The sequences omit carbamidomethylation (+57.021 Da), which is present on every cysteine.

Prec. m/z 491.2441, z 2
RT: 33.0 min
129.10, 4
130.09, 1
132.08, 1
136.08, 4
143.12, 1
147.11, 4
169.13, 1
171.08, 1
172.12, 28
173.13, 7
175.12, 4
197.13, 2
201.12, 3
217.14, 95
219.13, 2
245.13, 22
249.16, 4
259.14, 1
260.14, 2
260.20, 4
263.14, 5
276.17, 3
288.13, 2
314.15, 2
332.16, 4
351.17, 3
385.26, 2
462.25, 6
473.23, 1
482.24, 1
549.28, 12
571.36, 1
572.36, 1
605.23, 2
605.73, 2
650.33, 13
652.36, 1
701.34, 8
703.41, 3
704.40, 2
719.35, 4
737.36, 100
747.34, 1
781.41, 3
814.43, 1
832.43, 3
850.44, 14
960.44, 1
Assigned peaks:
175.12 y(1)
276.17 y(2)
462.25 y(3)
549.28 y(4)
650.33 y(5)
737.36 y(6)
850.44 y(7)
245.13 b(2)
332.16 b(3)
259.14 y(2)-17
719.35 y(6)-18
832.43 y(7)-18
314.15 b(3)-18
217.14 a(2)
482.24 precursor-18^2
173.13 int LS-28
201.12 int LS
260.14 int WT-28
288.13 int WT
Candidate: MLSTSWTR (0.99)
Mods: none
Calculated mass: 980.4750 Da
Matched intensity: 76%
Bonds covered: 7 of 7
Source protein: Lysosomal alpha-glucosidase (GAA, P10253)
Taxon: Homo sapiens
Stretches of unproven order: none

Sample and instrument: The sample is from Homo sapiens. Fragmented by HCD.